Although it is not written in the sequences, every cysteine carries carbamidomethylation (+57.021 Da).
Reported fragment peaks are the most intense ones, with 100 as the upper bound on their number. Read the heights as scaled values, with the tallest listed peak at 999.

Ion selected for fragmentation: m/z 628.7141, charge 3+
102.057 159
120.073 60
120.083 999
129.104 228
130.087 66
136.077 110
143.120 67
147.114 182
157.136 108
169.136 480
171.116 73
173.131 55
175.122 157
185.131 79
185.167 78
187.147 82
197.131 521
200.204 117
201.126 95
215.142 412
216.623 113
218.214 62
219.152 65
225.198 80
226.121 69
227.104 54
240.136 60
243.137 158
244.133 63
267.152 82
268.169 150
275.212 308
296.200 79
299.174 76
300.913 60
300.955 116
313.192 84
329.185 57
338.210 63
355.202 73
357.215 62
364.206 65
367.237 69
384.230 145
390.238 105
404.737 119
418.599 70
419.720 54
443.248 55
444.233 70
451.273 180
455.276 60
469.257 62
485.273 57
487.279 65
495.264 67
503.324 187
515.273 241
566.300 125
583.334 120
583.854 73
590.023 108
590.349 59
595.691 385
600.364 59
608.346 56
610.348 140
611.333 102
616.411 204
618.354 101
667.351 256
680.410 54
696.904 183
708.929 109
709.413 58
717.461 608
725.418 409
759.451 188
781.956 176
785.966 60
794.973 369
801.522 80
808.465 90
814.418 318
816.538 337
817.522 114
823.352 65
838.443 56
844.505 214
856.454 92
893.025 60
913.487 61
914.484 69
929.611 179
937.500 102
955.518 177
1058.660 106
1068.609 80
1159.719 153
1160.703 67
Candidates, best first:
1. VPVATGSLTELVTILDKK: 99%
Error: +12.0 ppm
Share of listed intensity explained: 46%
From protein: Glyceraldehyde-3-phosphate dehydrogenase (gap, A0AAW9JVP1)
Measured neutral mass: 1883.120 Da
Residues the ladder does not order: S7-L8
Fragment annotation: y1 +K at 147.114, y2 +K at 275.212, y3 +D at 390.238, y4 +L at 503.324, y5 +I at 616.411, y6 +T at 717.461, y7 +V at 816.538, y8 +L at 929.611, y9 +E at 1058.660, y10 +T at 1159.719, y12++ +SL at 680.410, y13++ +G at 708.929, y14++ +T at 759.451, y15++ +A at 794.973, y16++ +V at 844.505, y17++ +P at 893.025, y17+++ at 595.691, b2 +VP at 197.131, b3 +V at 296.200, b4 +A at 367.237, b8 at 725.418, b10 +TE at 955.518, b11 +L at 1068.609, y1-H2O at 129.104, y1-NH3 at 130.087, y15-H2O++ at 785.966, b9-H2O at 808.465, b10-H2O at 937.500, a2 at 169.136, internal-PVA at 268.169, internal-VATG at 329.185, internal-LDK at 357.215, E immonium at 102.057

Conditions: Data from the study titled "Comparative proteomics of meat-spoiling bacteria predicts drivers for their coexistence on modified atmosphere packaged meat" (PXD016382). Protease used: trypsin. Instrument: Q Exactive HF-X, HCD.